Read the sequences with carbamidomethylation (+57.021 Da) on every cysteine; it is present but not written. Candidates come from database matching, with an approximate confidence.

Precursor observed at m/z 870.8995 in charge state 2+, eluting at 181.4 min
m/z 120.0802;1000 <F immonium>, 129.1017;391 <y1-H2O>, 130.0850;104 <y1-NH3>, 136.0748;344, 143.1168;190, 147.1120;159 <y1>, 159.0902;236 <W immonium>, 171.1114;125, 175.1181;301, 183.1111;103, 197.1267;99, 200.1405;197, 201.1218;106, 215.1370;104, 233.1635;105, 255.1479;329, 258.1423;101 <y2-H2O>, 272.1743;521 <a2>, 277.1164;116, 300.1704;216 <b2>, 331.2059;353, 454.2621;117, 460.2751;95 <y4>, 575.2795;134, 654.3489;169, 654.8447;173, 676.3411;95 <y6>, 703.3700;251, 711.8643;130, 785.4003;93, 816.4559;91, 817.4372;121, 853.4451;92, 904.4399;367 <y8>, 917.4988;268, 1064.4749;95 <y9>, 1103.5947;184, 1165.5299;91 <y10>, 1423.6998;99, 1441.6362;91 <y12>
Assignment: WLFETCPMSELAEK (99%)
PTMs: only the fixed ones
Theoretical neutral mass: 1739.7899 Da
Explained intensity: 45%
Cleavages seen: 7 of 13
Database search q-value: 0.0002
From protein: Xin actin-binding repeat-containing protein 1 (XIRP1, Q702N8)
Taxon: Homo sapiens
Stretches of unproven order: W1-L2, F3-E4, P7-M8, S9-E10, L11-E13

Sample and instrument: Species listed for the study: Homo sapiens and Mus musculus. The sample: material: iPSC-derived cardiomyocytes; time: day 115 of differentiation; extract: mitochondria-enriched protein extract. Proteins were proteolysed with trypsin. Acquired on Q Exactive.